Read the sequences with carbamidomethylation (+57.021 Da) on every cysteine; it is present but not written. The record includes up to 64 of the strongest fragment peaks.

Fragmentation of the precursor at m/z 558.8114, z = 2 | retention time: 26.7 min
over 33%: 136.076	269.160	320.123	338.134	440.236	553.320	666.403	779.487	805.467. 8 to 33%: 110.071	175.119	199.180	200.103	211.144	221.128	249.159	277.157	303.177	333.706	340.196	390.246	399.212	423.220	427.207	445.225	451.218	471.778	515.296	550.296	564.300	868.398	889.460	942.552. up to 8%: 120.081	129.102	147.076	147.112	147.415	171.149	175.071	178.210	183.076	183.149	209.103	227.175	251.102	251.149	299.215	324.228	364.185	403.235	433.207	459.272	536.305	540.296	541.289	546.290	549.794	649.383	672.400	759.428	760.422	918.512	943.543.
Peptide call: SSYLLIHQR (confidence 95%); SSYLIIHQR (confidence 5%)
Modifications: none
Monoisotopic mass: 1115.6087 Da
Share of listed intensity explained: 70%
Order taken from the database: none
Interpreted peaks, taking the likeliest candidate: 110.071 imm. H; 136.076 imm. Y; 147.076 a2; 175.071 b2; 175.119 y1; 199.180 int(LL-CO); 227.175 int(LL); 249.159 int(YL-CO); 251.102 int(SY); 251.149 int(IH); 277.157 int(YL); 303.177 y2; 320.123 b3-H2O; 333.706 y5++; 338.134 b3; 364.185 int(SYL); 390.246 y6++; 423.220 a4; 433.207 b4-H2O; 440.236 y3; 451.218 b4; 471.778 y7++; 515.296 y8++; 536.305 a5; 546.290 b5-H2O; 550.296 precursor-NH3++; 553.320 y4; 564.300 b5; 649.383 y5-NH3; 666.403 y5; 779.487 y6; 942.552 y7; 943.543 y7 iso1

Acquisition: Synthetic tryptic peptides representing human proteins were made in pools of about 1,000 peptides and measured by LC-MS/MS. Runs differ by peptide pool and by fragmentation method (HCD, CID, ETD, EThCD), to build a spectral library for deep-learning spectrum prediction. Sample details: run type: standard; material: synthetic tryptic peptide pool. MS instrument: Orbitrap Fusion ETD | fragmentation: HCD. Material: synthetic peptides.